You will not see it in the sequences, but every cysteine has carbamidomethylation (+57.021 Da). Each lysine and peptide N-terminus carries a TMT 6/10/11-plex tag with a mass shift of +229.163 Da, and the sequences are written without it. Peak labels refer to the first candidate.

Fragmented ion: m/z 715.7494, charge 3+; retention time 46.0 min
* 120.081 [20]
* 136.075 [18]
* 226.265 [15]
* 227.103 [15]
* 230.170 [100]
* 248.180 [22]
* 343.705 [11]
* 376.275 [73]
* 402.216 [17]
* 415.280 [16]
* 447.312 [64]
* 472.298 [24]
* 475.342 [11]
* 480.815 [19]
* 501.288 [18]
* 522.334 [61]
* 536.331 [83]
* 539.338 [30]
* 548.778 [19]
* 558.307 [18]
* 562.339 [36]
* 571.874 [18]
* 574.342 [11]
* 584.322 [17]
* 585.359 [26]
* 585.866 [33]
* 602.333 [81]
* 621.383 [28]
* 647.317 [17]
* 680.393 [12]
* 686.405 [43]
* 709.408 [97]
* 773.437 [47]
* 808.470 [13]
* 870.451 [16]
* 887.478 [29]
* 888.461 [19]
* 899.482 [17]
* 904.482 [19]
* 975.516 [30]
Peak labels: 376.275 [y1 +K] | 539.338 [y2 +Y] | 686.405 [y3 +F] | 343.705 [y3 2+] | 773.437 [y4 +S] | 904.482 [y5 +M] | 975.516 [y6 +A] | 415.280 [b3 2+ +KIE] | 472.298 [b4 2+ +N] | 536.331 [b5 2+ +Q] | 585.866 [b6 2+ +V] | 621.383 [b7 2+ +A] | 120.081 [immonium F] | 136.075 [immonium Y] | 230.170 [intact tag]
Putative IDs:
* KIENQVAMSFYK (very strong)
Modified residues: only the fixed ones; Monoisotopic mass: 2144.2272 Da; Precursor mass error: -0.4 ppm; Matched intensity: 46%; Bonds covered: 9 of 11; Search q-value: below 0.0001; Source protein: Mis18-binding protein 1 (MIS18BP1, Q6P0N0)

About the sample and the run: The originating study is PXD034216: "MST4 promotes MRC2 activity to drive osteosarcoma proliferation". Sample origin: Homo sapiens. The study examines how the kinase MST4 drives osteosarcoma cell proliferation. SaOS-2 osteosarcoma cells overexpressing MST4 were compared with empty-vector control cells (three dish replicates each) by TMT-labelled quantitative proteomics, with follow-up PRM validation and siRNA knockdown of candidate proteins. Experimental condition: strain: SaOS-2; material: osteosarcoma cells; tmt mix: MST4 overexpression and empty vector control, three replicates each. Digestion enzyme: trypsin. Setup: Orbitrap Fusion, HCD.